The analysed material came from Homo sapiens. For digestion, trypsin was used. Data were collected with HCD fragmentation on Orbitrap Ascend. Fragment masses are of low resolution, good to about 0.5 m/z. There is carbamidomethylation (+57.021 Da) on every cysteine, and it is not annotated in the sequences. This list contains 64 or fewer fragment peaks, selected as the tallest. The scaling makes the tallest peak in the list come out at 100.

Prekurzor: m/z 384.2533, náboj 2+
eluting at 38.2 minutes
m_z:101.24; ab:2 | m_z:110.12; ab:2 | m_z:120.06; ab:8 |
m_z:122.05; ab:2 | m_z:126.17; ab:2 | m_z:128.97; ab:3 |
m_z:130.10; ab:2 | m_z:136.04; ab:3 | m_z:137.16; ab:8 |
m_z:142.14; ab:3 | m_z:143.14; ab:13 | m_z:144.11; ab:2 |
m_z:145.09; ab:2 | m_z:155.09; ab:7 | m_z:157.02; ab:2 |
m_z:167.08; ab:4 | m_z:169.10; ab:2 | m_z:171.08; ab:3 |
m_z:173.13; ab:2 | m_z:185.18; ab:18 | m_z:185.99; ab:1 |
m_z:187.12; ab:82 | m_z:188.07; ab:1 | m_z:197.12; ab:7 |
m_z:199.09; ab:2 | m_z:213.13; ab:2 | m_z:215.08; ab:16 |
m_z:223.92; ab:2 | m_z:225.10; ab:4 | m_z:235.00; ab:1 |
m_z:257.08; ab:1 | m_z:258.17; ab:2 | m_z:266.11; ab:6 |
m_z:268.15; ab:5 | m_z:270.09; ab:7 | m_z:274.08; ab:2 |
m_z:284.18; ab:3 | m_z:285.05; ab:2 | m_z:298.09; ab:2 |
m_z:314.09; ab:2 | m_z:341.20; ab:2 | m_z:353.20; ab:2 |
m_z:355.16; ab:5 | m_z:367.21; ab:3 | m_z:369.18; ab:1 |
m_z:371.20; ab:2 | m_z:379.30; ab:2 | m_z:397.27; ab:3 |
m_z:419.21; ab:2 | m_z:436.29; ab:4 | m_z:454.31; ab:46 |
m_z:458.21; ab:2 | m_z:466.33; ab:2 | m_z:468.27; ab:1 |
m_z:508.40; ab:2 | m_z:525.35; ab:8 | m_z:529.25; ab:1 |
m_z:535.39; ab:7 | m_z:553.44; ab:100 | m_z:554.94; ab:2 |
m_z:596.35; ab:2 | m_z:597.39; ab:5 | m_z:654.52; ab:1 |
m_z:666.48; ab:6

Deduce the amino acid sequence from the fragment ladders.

The precursor ion at m/z 384.2533 carries charge 2+, so its neutral mass is 766.492 Da.

Here is the y series, read from the C-terminus and starting from water plus a proton (19.018):
y? 185.18: +166.16 = a stretch that the mass alone does not identify
y? 284.18: +99.00 = V
y? 397.27: +113.09 = L/I
y? 454.31: +57.04 = G
y? 553.44: +99.13 = V
y? 666.48: +113.04 = L/I
Going from the last y ion to the whole peptide (MH+): 101.02 = T

The steps fix TLVGLV[gap 166.16], where a mass stands for residues that they leave open. Mass does not tell L from I, so L stands for either.

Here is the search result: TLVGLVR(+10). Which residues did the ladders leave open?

166.16 Da is R(+10), whose residues add up to 166.109.
Peptide mass: 766.494 Da (calculated).

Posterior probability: 99%
Peak identities: 185.18: y1 +R(+10); 284.18: y2 +V; 397.27: y3 +L; 454.31: y4 +G; 553.44: y5 +V; 666.48: y6 +L; 215.08: b2 +TL; 167.08: y1-H2O; 266.11: y2-H2O; 436.29: y4-H2O; 535.39: y5-H2O; 197.12: b2-H2O; 187.12: a2